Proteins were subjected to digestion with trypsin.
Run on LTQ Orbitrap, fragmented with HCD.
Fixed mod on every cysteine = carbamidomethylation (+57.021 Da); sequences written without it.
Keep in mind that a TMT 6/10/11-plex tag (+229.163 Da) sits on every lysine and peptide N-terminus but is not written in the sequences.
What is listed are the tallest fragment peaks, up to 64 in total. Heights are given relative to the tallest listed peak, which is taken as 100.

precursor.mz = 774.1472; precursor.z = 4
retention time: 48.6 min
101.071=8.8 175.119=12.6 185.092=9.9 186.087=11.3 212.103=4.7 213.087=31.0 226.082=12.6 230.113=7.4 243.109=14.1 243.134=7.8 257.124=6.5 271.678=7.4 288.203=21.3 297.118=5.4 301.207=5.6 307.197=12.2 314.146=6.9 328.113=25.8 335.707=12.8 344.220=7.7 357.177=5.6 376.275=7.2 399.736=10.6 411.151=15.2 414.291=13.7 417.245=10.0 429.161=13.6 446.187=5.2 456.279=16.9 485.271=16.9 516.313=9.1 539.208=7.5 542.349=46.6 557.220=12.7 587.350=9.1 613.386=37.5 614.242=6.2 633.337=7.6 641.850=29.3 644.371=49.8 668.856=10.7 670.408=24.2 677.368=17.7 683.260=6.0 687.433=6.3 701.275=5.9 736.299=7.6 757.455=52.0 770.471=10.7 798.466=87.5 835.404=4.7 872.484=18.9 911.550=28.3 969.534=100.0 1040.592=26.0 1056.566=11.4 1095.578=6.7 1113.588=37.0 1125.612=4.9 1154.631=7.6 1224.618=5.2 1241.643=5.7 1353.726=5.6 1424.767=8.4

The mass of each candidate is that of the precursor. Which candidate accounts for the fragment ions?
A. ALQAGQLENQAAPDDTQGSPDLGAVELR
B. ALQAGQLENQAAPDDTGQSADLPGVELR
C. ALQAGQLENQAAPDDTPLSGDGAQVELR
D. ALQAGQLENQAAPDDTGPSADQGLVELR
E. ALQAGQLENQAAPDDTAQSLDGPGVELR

A, peptide ALQAGQLENQAAPDDTQGSPDLGAVELR. The b and y ions that match come to 25 for A, 20 for B, 18 for C, 17 for D and 17 for E.

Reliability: 99%
Interpreted peaks: 101.071: immonium Q, 175.119: y1, 185.092: internal SP, 186.087: internal GQ, 212.103: internal TQ-H2O, 213.087: internal PD, 230.113: internal TQ, 243.109: internal NQ, 243.134: internal LE, 257.124: internal QAG, 288.203: y2, 301.207: b1, 314.146: internal NQA, 328.113: internal PDD, 357.177: internal LEN, 414.291: b2, 417.245: y3, 429.161: internal PDDT, 485.271: y9²⁺, 516.313: y4, 542.349: b3, 557.220: internal PDDTQ, 587.350: y5, 613.386: b4, 614.242: internal PDDTQG, 644.371: y6, 670.408: b5, 757.455: y7, 770.471: a6, 798.466: b6, 835.404: y16²⁺, 872.484: y8, 911.550: b7, 969.534: y9, 1040.592: b8, 1056.566: y10, 1095.578: y11-H2O, 1113.588: y11, 1154.631: b9, 1224.618: y12-NH3, 1241.643: y12, 1353.726: b11, 1424.767: b12